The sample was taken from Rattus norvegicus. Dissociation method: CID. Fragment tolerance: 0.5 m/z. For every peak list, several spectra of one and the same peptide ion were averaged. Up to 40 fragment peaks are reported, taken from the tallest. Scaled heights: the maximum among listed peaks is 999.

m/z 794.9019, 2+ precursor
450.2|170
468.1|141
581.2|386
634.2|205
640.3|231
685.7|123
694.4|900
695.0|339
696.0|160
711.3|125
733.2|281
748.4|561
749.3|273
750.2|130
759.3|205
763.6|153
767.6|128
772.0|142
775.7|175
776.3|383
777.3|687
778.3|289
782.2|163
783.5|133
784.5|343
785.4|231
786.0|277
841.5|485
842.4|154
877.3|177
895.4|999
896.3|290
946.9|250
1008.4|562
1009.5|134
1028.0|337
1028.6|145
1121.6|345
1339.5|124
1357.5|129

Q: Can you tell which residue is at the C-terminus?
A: It is arginine (R).

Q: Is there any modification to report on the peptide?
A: Yes, record cyclisation to pyroglutamate on Q1.

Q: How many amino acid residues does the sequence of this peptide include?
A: 15 residues long.

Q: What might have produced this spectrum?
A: Q(-17.03)GLSVLLFNDGTEGR - secure

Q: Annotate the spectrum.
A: 634.2 = y6+, 748.4 = y7+, 895.4 = y8+, 1008.4 = y9+, 1121.6 = y10+, 468.1 = b5+, 581.2 = b6+, 694.4 = b7+, 841.5 = b8+, 1357.5 = b13+, 877.3 = y8-H2O+, 450.2 = b5-H2O+, 786.0 = p-H2O++, 749.3 = y7+ M+1, 842.4 = b8+ M+1, 896.3 = y8+ M+1, 1009.5 = y9+ M+1

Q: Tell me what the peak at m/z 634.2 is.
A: The identity of the m/z 634.2 peak is y6+: the last 6 residues (DGTEGR), charge 1+.

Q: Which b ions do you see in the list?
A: b5, b6, b7, b8 and b13.

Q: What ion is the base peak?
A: m/z 895.4: y8+, the last 8 residues (FNDGTEGR), charge 1+.

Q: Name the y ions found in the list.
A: y6, y7, y8, y9 and y10.